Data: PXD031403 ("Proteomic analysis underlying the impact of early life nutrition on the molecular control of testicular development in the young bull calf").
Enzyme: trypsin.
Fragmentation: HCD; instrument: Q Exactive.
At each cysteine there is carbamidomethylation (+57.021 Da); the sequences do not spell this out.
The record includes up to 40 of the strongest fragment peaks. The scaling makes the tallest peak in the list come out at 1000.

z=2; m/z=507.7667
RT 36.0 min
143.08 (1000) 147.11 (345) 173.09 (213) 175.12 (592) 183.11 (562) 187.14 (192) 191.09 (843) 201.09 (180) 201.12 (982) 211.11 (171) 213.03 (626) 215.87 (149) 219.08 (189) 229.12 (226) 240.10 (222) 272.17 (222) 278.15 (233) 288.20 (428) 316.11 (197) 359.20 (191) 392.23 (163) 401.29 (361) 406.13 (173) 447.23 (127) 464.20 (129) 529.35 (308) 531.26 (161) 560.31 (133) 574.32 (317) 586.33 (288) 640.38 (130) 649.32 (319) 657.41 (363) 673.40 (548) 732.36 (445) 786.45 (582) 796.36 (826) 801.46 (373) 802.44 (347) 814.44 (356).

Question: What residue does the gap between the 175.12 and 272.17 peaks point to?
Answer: Taking the difference yields 97.05, in agreement with proline (P), residue mass 97.05.

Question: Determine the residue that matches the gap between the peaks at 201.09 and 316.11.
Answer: The two peaks differ by 115.02; this matches aspartate (D), residue mass 115.03.

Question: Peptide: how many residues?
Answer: Peptide length = 9 residues.

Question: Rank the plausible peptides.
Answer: AEDLNISPR
Probability correct: 99%

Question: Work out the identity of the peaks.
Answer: y1 at 175.12; y7 at 814.44; y5 at 586.33; y2 at 272.17; a2 at 173.09; b3 at 316.11; y3 at 359.20; b2 at 201.09

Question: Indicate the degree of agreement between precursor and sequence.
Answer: m/z calculated: 507.7644. Resulting error: +4.6 ppm.